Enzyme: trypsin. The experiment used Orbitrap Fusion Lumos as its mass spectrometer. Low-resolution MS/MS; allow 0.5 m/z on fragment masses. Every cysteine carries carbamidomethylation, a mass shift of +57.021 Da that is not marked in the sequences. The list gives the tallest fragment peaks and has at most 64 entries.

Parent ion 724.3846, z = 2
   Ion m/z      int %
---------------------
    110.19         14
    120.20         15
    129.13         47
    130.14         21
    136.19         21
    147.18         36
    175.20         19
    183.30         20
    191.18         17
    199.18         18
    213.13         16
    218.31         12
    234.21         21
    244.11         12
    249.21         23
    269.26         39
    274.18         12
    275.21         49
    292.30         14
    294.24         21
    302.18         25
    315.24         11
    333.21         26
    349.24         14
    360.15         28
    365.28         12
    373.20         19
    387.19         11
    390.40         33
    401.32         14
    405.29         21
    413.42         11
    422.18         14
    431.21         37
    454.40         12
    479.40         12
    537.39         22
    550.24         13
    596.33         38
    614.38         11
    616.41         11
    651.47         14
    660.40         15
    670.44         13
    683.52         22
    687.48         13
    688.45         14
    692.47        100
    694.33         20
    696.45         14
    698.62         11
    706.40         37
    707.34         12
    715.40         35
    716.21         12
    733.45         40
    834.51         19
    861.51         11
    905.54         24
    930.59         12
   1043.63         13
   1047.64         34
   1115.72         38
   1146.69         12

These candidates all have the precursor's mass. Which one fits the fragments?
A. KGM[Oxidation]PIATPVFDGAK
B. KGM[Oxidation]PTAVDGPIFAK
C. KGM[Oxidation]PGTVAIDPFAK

(A)
Ion matches (b and y): 14 for A, 7 for B and 9 for C.

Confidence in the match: 99%
Assigned peaks: imm F (120.20) | y(1)-H2O (129.13) | y(1) (147.18) | y(2) (218.31) | y(3) (275.21) | b(3)-H2O (315.24) | b(3) (333.21) | y(4)-NH3 (373.20) | y(4) (390.40) | y(5) (537.39) | b(6)-H2O (596.33) | b(6) (614.38) | b(13)^2 or y(13)-H2O^2 (651.47) | y(13)^2 (660.40) | a(7) (687.48) | y(7) (733.45) | y(8) (834.51) | y(9) (905.54) | y(11) (1115.72)